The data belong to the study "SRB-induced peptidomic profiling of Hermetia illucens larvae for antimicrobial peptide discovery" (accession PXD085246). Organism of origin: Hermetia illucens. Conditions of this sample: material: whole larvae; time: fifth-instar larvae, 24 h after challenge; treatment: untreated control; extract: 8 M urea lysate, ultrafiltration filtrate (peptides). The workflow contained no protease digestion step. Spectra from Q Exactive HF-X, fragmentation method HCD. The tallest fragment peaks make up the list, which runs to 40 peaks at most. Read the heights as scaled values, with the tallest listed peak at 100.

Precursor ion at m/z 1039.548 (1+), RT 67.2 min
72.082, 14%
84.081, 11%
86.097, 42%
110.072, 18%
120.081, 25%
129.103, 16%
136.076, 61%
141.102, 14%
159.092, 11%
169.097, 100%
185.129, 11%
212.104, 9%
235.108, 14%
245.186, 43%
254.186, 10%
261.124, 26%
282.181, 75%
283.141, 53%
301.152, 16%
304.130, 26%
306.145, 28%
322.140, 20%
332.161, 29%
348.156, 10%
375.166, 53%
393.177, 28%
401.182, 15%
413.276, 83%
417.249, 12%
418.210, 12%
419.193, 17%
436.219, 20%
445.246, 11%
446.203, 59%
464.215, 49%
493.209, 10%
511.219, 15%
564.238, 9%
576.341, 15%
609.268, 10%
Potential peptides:
1. AAYSAYPAIL, probability 0.99
Modifications: none
Chemical formula: C50H74N10O14
Matched intensity: 56%
Cleavages seen: 5 of 9
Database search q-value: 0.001
Protein's organism: Hermetia illucens
Observed mass: 1038.541 Da
Residues whose order the peaks leave open: A1-Y3, P7-A8
Ions assigned:
72.082, 14% <?>
84.081, 11% <?>
86.097, 42% <immonium L/I>
110.072, 18% <?>
120.081, 25% <?>
129.103, 16% <?>
136.076, 61% <immonium Y>
141.102, 14% <?>
159.092, 11% <?>
169.097, 100% <?>
185.129, 11% <?>
212.104, 9% <?>
235.108, 14% <?>
245.186, 43% <y2>
254.186, 10% <?>
261.124, 26% <?>
282.181, 75% <PAI internal>
283.141, 53% <?>
301.152, 16% <?>
304.130, 26% <AYS-18 internal>
306.145, 28% <b3>
322.140, 20% <AYS internal>
332.161, 29% <AYP internal>
348.156, 10% <?>
375.166, 53% <?>
393.177, 28% <b4>
401.182, 15% <?>
413.276, 83% <y4>
417.249, 12% <?>
418.210, 12% <?>
419.193, 17% <SAYP internal>
436.219, 20% <a5>
445.246, 11% <YPAI internal>
446.203, 59% <b5-18>
464.215, 49% <b5>
493.209, 10% <?>
511.219, 15% <?>
564.238, 9% <?>
576.341, 15% <y5>
609.268, 10% <b6-18>